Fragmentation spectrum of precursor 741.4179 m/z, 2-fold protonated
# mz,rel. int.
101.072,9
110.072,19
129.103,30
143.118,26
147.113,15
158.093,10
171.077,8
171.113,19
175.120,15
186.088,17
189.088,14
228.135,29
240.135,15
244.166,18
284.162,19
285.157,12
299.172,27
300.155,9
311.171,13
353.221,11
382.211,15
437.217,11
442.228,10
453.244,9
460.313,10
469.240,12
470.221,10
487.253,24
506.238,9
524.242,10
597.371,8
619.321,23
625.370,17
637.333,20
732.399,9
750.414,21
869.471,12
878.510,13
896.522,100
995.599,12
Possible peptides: {"STLNAVPTTHSLLK": 0.90}
Molecular formula: C65H112N18O21 | Theoretical neutral mass: 1480.8249 Da | Backbone bonds with an ion: 6 of 13 | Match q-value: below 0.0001
Assignments: 110.072 [immonium H] | 129.103 [y1-H2O] | 147.113 [y1] | 171.077 [b2-H2O] | 189.088 [b2] | 284.162 [b3-H2O] | 285.157 [int NAV] | 299.172 [int LNA] | 300.155 [int PTT] | 382.211 [int NAVP] | 437.217 [int PTTH] | 460.313 [y4] | 469.240 [b5-H2O] | 470.221 [b5-NH3] | 487.253 [b5] | 597.371 [y5] | 637.333 [int PTTHSL] | 878.510 [y8-H2O] | 896.522 [y8] | 995.599 [y9]

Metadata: Organism(s): Neurospora crassa. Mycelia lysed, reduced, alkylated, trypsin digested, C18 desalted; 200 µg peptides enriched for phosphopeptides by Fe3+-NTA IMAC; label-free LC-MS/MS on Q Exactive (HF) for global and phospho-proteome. Conditions of this sample: strain: FGSC 2489; genotype: wild type; medium: Vogel's salts, pre-grown on 2% sucrose; treatment: D-xylose; dose: 2 mM; time: 2 minute. The digesting enzyme was trypsin.